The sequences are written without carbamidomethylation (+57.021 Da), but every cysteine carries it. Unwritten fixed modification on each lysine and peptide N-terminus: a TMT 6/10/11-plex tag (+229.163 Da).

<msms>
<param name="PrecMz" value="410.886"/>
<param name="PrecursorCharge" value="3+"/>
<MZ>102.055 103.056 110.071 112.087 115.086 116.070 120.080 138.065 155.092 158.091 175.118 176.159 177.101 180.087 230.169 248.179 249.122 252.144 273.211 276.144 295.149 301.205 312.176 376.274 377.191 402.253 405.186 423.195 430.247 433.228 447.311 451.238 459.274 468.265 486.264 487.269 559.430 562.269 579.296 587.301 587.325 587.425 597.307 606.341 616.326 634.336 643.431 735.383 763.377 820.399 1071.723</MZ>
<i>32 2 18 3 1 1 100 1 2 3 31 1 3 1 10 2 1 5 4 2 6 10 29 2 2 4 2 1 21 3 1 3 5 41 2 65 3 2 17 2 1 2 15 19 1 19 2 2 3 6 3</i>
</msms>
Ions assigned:
- 175.118: y1
- 312.176: y2
- 468.265: y4
- 597.307: y5
- 301.205: b1
- 430.247: b2
- 487.269: b3
- 634.336: b4
- 763.377: b5
- 820.399: b6
- 158.091: y1-NH3
- 295.149: y2-NH3
- 451.238: y4-NH3
- 579.296: y5-H2O
- 616.326: b4-H2O
- 273.211: a1
- 402.253: a2
- 459.274: a3
- 606.341: a4
- 735.383: a5
- 423.195: internal EGVH
- 102.055: immonium E
- 110.071: immonium H
- 112.087: immonium R-NH3
- 120.080: immonium F
- 230.169: cleaved tag
Assignment: AEGFEGVHR [99%]
Formula: C51[13C]4H84N15[15N]O16; Theoretical neutral mass: 1229.6356 Da; Explained intensity: 90%; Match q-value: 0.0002; Source protein: CBS domain-containing protein (NEMVEDRAFT_v1g163878, A7RXK5); Protein positions: 412-420; Precursor neutral mass: 1229.636 Da; Order not fixed by the main ion series: none

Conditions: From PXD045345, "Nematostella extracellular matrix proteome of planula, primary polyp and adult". The sample was prepared from Nematostella vectensis. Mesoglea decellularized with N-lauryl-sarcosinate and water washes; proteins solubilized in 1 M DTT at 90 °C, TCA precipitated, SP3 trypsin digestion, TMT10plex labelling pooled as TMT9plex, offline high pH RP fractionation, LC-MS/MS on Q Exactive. Sample conditions: material: decellularized mesoglea (extracellular matrix). The peptides result from digestion with trypsin. Spectrometer: Q Exactive.